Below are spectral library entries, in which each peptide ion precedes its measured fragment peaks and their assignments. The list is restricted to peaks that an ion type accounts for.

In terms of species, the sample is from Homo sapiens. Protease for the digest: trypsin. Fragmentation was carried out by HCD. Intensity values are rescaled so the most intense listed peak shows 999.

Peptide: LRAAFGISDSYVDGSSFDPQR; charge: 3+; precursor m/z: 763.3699
175.119:112 [y1]|203.066:53 [internal SD]|272.087:95 [internal SDS-H2O]|290.098:53 [internal SDS]|383.202:51 [y3-NH3]|400.229:999 [y3]|412.266:51 [b4]|500.763:88 [b10-H2O++]|509.768:89 [b10++]|515.256:156 [y4]
559.333:69 [b5]|582.295:46 [b11-H2O++]|616.355:141 [b6]|662.324:202 [y5]|701.444:82 [a7]|729.439:342 [b7]|749.355:289 [y6]|816.473:72 [b8]|836.387:187 [y7]|893.409:522 [y8]
931.498:219 [b9]|990.427:107 [y9-H2O]|1000.518:272 [b10-H2O]|1008.435:907 [y9]|1018.528:350 [b10]|1089.494:63 [y10-H2O]|1107.504:321 [y10]|1153.598:121 [a11]|1181.592:459 [b11]|1270.565:53 [y11]
1280.660:95 [b12]|1395.687:52 [b13]
Est. probability: 99%

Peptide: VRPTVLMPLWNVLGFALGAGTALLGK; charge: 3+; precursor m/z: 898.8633
120.081:527 [b2-NH3++]|147.113:91 [y1]|159.092:553 [imm. W]|201.123:203 [internal TV]|204.134:233 [y2]|317.219:229 [y3]|430.301:125 [y4]|447.766:76 [b8++]|511.269:251 [internal PLWN]|597.340:105 [b10++]
654.369:349 [b11++]|659.407:332 [y7]|666.418:90 [b6]|703.902:411 [b12++]|730.443:198 [y8]|787.466:999 [y9]|788.950:97 [b14++]|797.473:650 [b7]|900.555:415 [y10]|971.595:326 [y11]
1007.609:603 [b9]|1118.643:223 [y12]|1175.685:668 [y13]|1193.681:123 [b10]|1288.742:343 [y14]|1307.722:203 [b11]
Est. probability: 90%